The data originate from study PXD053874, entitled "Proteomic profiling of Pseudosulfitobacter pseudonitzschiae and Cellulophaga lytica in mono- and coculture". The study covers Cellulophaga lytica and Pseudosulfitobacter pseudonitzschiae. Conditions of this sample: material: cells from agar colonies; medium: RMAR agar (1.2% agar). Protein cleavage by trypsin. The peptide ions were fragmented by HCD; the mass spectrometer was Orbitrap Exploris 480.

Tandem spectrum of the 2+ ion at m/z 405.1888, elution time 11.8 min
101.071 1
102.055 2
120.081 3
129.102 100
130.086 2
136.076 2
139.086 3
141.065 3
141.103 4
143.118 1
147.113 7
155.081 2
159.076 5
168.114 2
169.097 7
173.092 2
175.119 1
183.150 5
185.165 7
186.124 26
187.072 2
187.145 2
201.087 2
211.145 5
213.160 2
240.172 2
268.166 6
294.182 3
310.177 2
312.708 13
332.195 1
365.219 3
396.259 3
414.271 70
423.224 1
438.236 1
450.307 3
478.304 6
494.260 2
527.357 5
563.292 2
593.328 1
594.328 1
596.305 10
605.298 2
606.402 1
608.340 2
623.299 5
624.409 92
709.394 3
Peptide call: GEEAEFK
Match probability: 0.90
Modified residues: none
Elemental formula: C35H52N8O14
Calculated monoisotopic mass: 808.3603 Da
Share of listed intensity explained: 30%
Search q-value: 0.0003
Protein match: Small ribosomal subunit protein bS1 (Celly_0178, F0RGI8)
Order taken from the database: G1-E2
Fragment matches: 102.055 (E immonium), 120.081 (F immonium), 129.102 (y1-18), 130.086 (y1-17), 147.113 (y1), 159.076 (a2), 187.072 (b2), 294.182 (y2), 423.224 (y3), 494.260 (y4), 605.298 (y5-18), 623.299 (y5)
Likely co-fragmented peptide: GKPLPGIK, charge 2, m/z 405.27; its peaks: 186.124 (b2), 396.259 (b4), 414.271 (y4), 527.357 (y5), 624.409 (y6)